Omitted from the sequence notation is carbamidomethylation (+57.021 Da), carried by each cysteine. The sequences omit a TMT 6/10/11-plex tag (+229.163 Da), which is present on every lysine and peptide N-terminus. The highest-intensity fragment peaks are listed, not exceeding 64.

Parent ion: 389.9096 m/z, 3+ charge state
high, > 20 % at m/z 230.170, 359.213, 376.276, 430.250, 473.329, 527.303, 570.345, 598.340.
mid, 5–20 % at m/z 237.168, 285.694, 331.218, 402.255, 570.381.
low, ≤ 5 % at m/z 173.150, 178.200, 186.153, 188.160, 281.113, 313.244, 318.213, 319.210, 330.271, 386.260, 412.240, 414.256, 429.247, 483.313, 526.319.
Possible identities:
1) EAPAPPK (confident)
Modifications: only the fixed ones | Error: +0.4 ppm | Share of listed intensity explained: 95% | From protein: Large ribosomal subunit protein uL23 (Rpl23a, P62751) | Protein's organism: Mus musculus | Measured neutral mass: 1166.707 Da | Order not shown by the fragments: none
Fragment ions:
- 376.276: y1
- 473.329: y2
- 237.168: y2^2
- 570.381: y3
- 285.694: y3^2
- 359.213: b1
- 430.250: b2
- 527.303: b3
- 598.340: b4
- 412.240: b2-18
- 331.218: a1
- 402.255: a2
- 570.345: a4
- 230.170: whole tag

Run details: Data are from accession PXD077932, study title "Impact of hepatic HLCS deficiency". The specimen is from Mus musculus. The sample: run type: fraction series; material: liver; genotype: Hlcs floxed; time: 24 h fasted; tmt mix: eGFP-injected control and iCre-injected Hlcs liver knockout; fraction: 15. Digestion of the proteins employed trypsin. Fragmentation: HCD; instrument: Orbitrap Fusion Lumos.